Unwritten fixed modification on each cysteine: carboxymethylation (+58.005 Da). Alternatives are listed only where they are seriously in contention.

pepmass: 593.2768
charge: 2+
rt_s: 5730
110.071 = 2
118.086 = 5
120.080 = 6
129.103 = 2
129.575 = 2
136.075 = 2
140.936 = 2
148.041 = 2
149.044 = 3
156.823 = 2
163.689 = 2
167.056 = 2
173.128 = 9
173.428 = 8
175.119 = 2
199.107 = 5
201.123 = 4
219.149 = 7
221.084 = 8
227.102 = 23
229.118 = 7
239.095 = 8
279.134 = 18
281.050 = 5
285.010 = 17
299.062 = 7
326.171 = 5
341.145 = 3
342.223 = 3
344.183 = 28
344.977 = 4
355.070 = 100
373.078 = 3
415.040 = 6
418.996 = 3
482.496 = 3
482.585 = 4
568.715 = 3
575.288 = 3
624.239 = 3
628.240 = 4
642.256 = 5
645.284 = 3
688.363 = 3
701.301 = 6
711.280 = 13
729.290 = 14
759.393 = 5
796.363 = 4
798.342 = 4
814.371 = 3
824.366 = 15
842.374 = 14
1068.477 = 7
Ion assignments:
118.086 → y1 +V
344.183 → y3 +PE
229.118 → b2 +[+27.9949]-SL
628.240 → b5 +M[+15.9949]DH
729.290 → b6 +T
842.374 → b7 +I
1068.477 → b9 +PE
326.171 → y3-H2O
711.280 → b6-H2O
824.366 → b7-H2O
201.123 → a2
110.071 → imm(H)
Matches:
* [+27.9949]-SLM[+15.9949]DHTIPEV | low
* S[+27.9949]LM[+15.9949]DHTIPEV | very low
Same sequence; the site is what is uncertain.
Observed mass: 1184.539 Da

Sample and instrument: Origin (species): Mus musculus. Digestion: trypsin. Acquisition instrument: Orbitrap Fusion.